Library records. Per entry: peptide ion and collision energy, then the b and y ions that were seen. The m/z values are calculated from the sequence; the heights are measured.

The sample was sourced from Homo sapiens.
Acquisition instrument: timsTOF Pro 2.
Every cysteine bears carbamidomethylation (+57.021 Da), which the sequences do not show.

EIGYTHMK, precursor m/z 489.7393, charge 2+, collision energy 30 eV
243.13 [24%][b2] 278.15 [17%][y2]
300.16 [11%][b3] 415.21 [41%][y3]
463.22 [13%][b4] 516.26 [61%][y4]
679.32 [8%][y5] 701.33 [3%][b6]
736.34 [100%][y6] 849.43 [8%][y7]

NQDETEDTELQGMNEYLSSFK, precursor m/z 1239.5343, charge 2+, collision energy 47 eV
243.11 [32%][b2] 294.18 [38%][y2]
358.14 [57%][b3] 381.21 [66%][y3]
468.25 [100%][y4] 487.18 [54%][b4]
581.33 [68%][y5] 588.23 [57%][b5]
717.27 [31%][b6] 744.39 [57%][y6]
832.30 [43%][b7] 873.44 [31%][y7]
933.34 [38%][b8] 987.48 [29%][y8]
1062.39 [46%][b9] 1118.52 [34%][y9]
1175.47 [16%][b10] 1175.54 [50%][y10]
1303.53 [16%][b11] 1491.59 [18%][b13]

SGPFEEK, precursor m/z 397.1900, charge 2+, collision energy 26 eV
276.16 [17%][y2] 405.20 [55%][y3]
552.27 [68%][y4] 649.32 [100%][y5]
706.34 [59%][y6]

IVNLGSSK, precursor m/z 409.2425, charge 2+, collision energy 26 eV
234.14 [18%][y2] 321.18 [39%][y3]
327.20 [19%][b3] 378.20 [58%][y4]
491.28 [97%][y5] 605.33 [100%][y6]
671.37 [19%][b7] 704.39 [84%][y7]

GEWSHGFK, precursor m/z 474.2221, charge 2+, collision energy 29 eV
294.18 [22%][y2] 351.20 [35%][y3]
373.15 [35%][b3] 488.26 [55%][y4]
575.29 [72%][y5] 597.24 [19%][b5]
654.26 [40%][b6] 761.37 [100%][y6]
801.33 [43%][b7]

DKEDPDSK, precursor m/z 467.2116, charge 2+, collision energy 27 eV
234.14 [34%][y2] 244.13 [46%][b2]
349.17 [59%][y3] 373.17 [45%][b3]
446.22 [73%][y4] 488.20 [100%][b4]
561.25 [50%][y5] 585.25 [26%][b5]
690.29 [79%][y6] 700.28 [49%][b6]

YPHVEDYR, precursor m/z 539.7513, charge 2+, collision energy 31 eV
261.12 [33%][b2] 338.18 [100%][y2]
398.18 [51%][b3] 453.21 [18%][y3]
497.25 [26%][b4] 582.25 [50%][y4]
626.29 [22%][b5] 681.32 [96%][y5]
741.32 [15%][b6] 818.38 [74%][y6]
904.38 [23%][b7] 915.43 [30%][y7]

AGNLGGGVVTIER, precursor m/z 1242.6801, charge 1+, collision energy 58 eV
243.11 [41%][b3] 304.16 [57%][y2]
356.19 [59%][b4] 518.29 [100%][y4]
617.36 [28%][y5] 626.33 [12%][b8]
716.43 [14%][y6] 725.39 [58%][b9]
773.45 [37%][y7] 826.44 [26%][b10]
887.49 [12%][y9] 939.53 [49%][b11]